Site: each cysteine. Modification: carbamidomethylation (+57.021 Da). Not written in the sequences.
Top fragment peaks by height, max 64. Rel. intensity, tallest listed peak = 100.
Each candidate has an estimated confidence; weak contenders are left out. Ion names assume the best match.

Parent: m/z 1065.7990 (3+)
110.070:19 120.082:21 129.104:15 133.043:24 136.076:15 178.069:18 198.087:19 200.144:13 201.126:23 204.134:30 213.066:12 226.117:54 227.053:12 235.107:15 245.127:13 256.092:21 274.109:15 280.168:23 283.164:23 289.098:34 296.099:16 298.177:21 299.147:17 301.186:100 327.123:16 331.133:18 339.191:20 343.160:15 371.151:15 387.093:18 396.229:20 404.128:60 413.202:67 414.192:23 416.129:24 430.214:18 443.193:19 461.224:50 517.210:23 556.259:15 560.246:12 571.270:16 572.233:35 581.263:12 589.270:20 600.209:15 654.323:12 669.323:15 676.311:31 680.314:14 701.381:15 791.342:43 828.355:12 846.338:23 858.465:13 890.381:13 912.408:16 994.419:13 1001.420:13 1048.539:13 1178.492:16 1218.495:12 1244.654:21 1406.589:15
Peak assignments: 120.082 (imm F); 129.104 (y1-H2O); 133.043 (imm C(cam)); 204.134 (y2); 256.092 (b3-H2O); 280.168 (internal-PSI-H2O); 298.177 (internal-PSI); 301.186 (y3); 343.160 (internal-QVD); 413.202 (internal-PSID); 416.129 (b4-H2O); 461.224 (y4); 517.210 (internal-ICQD); 589.270 (y5); 600.209 (b6-H2O); 676.311 (y6); 791.342 (y7); 846.338 (b8); 1001.420 (y9-NH3); 1178.492 (y10); 1218.495 (b11); 1406.589 (y12)
Suggested sequence: EGSCPSIDFPQLGICQDLCQVDSQCPGK 90%
PTMs: only the fixed ones
Precursor mass error: -0.8 ppm
Explained intensity: 44%
Backbone bonds with an ion: 10 of 27
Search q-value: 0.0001
Organism: Oryctolagus cuniculus
Residues the ladder does not order: E1-D8, F9-Q11, L12-Q16, D17-L18, C19-V21, G27-K28

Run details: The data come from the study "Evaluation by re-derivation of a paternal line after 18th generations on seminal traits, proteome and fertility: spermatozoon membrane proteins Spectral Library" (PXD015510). Species of origin: Oryctolagus cuniculus cuniculus. Conditions of this sample: strain: paternal line R; material: spermatozoa. Cleaved with trypsin. Mass spectrometer: TripleTOF 5600.